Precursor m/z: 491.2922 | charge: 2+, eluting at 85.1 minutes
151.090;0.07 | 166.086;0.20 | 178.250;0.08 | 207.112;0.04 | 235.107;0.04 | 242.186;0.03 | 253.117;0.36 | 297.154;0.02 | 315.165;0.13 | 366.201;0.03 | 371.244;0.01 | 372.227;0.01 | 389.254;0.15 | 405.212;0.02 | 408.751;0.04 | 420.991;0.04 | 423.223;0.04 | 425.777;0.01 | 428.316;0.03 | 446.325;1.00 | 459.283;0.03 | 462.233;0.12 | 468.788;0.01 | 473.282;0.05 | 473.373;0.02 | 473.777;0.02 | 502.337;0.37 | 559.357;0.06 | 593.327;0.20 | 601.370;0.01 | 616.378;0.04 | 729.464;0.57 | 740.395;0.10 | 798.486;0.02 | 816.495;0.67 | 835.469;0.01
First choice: KLFIGGLSF [0.99]
PTMs: none
Formula: C49H76N10O11
Theoretical neutral mass: 980.5695 Da
Error: +0.3 ppm
Matched intensity: 69%
Bond coverage: 7 of 8
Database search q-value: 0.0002
Observed mass: 980.570 Da
Marked peaks:
151.090;0.07 (?) | 166.086;0.20 (y1) | 178.250;0.08 (?) | 207.112;0.04 (?) | 235.107;0.04 (y2-H2O) | 242.186;0.03 (b2) | 253.117;0.36 (y2) | 297.154;0.02 (?) | 315.165;0.13 (internal GGLS) | 366.201;0.03 (y3) | 371.244;0.01 (b3-H2O) | 372.227;0.01 (b3-NH3) | 389.254;0.15 (b3) | 405.212;0.02 (y4-H2O) | 408.751;0.04 (b8^2) | 420.991;0.04 (?) | 423.223;0.04 (y4) | 425.777;0.01 (?) | 428.316;0.03 (?) | 446.325;1.00 (?) | 459.283;0.03 (?) | 462.233;0.12 (y5-H2O) | 468.788;0.01 (?) | 473.282;0.05 (?) | 473.373;0.02 (?) | 473.777;0.02 (?) | 502.337;0.37 (b4) | 559.357;0.06 (b5) | 593.327;0.20 (y6) | 601.370;0.01 (?) | 616.378;0.04 (b6) | 729.464;0.57 (b7) | 740.395;0.10 (y7) | 798.486;0.02 (b8-H2O) | 816.495;0.67 (b8) | 835.469;0.01 (y8-H2O)

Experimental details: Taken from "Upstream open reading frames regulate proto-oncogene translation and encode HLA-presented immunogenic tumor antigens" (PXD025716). Organism of origin: Homo sapiens. Peptides analyzed as is, no protease digest. These are CID spectra.